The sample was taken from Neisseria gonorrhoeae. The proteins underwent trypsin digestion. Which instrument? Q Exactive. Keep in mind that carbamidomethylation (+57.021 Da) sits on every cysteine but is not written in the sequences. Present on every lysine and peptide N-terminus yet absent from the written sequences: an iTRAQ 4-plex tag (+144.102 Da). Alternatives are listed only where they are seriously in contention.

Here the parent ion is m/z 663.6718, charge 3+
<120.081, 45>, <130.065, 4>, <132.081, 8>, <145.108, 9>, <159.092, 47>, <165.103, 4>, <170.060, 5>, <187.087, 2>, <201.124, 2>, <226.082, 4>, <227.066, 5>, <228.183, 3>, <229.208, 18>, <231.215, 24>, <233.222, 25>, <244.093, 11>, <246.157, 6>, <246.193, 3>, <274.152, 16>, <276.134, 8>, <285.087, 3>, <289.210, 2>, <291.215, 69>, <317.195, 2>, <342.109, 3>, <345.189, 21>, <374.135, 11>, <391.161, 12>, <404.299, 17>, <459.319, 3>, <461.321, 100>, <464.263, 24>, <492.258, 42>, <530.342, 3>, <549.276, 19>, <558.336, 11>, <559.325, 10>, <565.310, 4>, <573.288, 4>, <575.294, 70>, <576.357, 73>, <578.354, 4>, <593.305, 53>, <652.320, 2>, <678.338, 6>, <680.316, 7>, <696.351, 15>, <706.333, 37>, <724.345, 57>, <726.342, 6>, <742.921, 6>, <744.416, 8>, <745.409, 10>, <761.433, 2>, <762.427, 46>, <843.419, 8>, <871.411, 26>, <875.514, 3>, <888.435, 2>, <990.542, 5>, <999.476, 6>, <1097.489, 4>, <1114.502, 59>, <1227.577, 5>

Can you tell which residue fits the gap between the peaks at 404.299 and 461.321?
Gap of 57.022 observed, consistent with residue mass 57.021 for glycine (G).

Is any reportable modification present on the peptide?
Yes, the peptide is modified: deamidation on N11.

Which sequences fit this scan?
- EAFTMFQDLWN[Deamidated]GIK - secure, 99%

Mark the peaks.
120.081 = imm F; 145.108 = whole tag; 159.092 = imm W; 244.093 = int(QD); 246.157 = a1; 274.152 = b1; 276.134 = int(FQ); 291.215 = y1; 317.195 = a2; 345.189 = b2; 391.161 = int(FQD); 404.299 = y2; 461.321 = y3; 464.263 = a3; 492.258 = b3; 558.336 = y4-H2O; 559.325 = y4-NH3; 565.310 = a4; 575.294 = b4-H2O; 593.305 = b4; 696.351 = a5; 706.333 = b5-H2O; 724.345 = b5; 762.427 = y5; 843.419 = a6; 871.411 = b6; 875.514 = y6; 990.542 = y7; 999.476 = b7; 1114.502 = b8; 1227.577 = b9

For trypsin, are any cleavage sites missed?
It has none.